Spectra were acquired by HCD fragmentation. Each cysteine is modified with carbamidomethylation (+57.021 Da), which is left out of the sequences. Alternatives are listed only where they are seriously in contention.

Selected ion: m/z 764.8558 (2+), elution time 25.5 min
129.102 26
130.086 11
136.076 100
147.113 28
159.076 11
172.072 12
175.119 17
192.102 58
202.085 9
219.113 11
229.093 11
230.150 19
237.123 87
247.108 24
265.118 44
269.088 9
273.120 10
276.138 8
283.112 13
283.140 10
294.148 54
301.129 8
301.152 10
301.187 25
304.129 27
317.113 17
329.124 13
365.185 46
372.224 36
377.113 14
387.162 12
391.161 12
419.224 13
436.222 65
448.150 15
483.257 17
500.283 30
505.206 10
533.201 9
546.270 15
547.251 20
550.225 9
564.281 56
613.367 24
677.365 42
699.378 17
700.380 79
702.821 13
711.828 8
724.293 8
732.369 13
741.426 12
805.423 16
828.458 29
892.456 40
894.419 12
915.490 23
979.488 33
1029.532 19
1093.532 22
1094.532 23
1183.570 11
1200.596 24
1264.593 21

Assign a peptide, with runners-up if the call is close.
YTGNNSSQIQAAM[Oxidation]K, 99%

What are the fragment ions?
y1 at 147.113 | y2 at 294.148 | y3 at 365.185 | y4 at 436.222 | y5 at 564.281 | y6 at 677.365 | y7 at 805.423 | y8 at 892.456 | y9 at 979.488 | y10 at 1093.532 | y12 at 1264.593 | b2 at 265.118 | b5 at 550.225 | b7 at 724.293 | y1-18 at 129.102 | y1-17 at 130.086 | y2-64 at 230.150 | y2-18 at 276.138 | y3-64 at 301.187 | y4-64 at 372.224 | y5-64 at 500.283 | y5-17 at 547.251 | y6-64 at 613.367 | y7-64 at 741.426 | y8-64 at 828.458 | y9-64 at 915.490 | y10-64 at 1029.532 | y12-64 at 1200.596 | b2-18 at 247.108 | b3-18 at 304.129 | b5-17 at 533.201 | a2 at 237.123 | internal TG at 159.076 | internal GN at 172.072 | internal NN at 229.093 | internal TGN at 273.120 | internal TGNN at 387.162 | Imm-Y at 136.076 | y10 iso1 at 1094.532

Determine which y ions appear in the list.
y1, y2, y3, y4, y5, y6, y7, y8, y9, y10 and y12.

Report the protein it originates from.
Mitochondrial import receptor subunit TOM70 (TOMM70, O94826), residues 450 to 463.

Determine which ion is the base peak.
m/z 136.076 corresponds to Imm-Y, i.e. the immonium ion of tyrosine.

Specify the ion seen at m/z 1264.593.
The identity of the m/z 1264.593 peak is y12: the last 12 residues (GNNSSQIQAAMK), charge 1+.